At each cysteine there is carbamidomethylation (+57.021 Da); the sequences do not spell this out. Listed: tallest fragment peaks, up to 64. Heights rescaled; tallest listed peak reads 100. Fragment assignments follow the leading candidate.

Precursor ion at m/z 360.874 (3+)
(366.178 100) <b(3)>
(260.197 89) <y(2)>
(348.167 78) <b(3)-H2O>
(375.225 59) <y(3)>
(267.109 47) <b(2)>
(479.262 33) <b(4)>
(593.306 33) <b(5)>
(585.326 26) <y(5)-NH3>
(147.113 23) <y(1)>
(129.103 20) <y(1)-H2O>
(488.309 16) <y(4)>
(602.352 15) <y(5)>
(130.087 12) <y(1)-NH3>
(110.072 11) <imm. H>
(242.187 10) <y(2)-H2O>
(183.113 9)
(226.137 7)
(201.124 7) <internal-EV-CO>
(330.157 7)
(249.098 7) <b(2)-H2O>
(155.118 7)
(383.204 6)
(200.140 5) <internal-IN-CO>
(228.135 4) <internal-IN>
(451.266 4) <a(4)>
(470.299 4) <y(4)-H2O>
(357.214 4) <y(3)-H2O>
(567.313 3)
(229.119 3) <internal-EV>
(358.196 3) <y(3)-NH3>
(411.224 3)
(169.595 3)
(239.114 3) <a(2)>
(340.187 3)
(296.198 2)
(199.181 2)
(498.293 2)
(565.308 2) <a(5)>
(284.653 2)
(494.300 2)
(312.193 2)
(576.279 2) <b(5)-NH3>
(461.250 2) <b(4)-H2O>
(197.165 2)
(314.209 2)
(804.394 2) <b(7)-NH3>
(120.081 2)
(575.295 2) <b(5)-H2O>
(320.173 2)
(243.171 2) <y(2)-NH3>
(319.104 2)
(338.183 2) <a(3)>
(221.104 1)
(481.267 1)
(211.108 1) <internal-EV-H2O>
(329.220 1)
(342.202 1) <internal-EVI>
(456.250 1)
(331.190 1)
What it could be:
#1 HEVININ[+0.9840]LK [very high, 99%]
Molecular formula: C48H81N13O15
Share of listed intensity explained: 89%
Backbone bonds with an ion: 7 of 8
Protein: Glutathione S-transferase omega-1 (GSTO1, P78417)
Location: 49-57
Species: Homo sapiens
Order taken from the database: H1-E2

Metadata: The sample was sourced from Homo sapiens. The digest was prepared with trypsin. Tandem mass spectra were obtained by HCD.